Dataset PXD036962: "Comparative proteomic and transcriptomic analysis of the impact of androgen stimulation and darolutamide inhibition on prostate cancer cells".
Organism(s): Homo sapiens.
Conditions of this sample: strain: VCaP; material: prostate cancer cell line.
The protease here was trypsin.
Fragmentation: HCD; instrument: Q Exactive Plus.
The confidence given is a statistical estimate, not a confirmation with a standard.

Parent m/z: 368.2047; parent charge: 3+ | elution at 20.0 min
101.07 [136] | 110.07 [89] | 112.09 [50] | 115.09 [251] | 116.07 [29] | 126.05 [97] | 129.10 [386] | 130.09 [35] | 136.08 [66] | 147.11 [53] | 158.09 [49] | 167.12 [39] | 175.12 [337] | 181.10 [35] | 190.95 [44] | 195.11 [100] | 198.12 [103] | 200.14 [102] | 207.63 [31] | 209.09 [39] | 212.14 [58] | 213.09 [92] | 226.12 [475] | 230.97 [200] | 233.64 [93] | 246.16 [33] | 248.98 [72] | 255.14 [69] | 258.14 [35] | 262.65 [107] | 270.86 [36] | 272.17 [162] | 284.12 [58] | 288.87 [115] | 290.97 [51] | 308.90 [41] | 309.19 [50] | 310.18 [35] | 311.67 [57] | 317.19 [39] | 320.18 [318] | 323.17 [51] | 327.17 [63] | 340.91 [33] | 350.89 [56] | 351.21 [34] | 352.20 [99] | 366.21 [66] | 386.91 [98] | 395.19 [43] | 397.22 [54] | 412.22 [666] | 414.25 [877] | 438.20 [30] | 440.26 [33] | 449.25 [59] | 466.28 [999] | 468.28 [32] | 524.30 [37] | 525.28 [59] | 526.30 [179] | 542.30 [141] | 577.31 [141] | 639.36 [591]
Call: KAPDPQPPPR - secure
Chemical formula: C49H79N15O14
Theoretical neutral mass: 1101.5931 Da
Error: -0.7 ppm
Intensity explained: 36%
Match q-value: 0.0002
Observed mass: 1101.592 Da
Residues the ladder does not order: K1-A2, P3-D4, P5-Q6
Ions assigned:
mz,ion
175.12,y1
272.17,y2
466.28,y4
233.64,y4^2+
200.14,b2
412.22,b4
158.09,y1-NH3
351.21,y3-H2O
352.20,y3-NH3
449.25,y4-NH3
577.31,y5-NH3
395.19,b4-NH3
284.12,int. APD
323.17,int. PQP
438.20,int. PDPQ
101.07,Imm-Q
112.09,Imm-R-NH3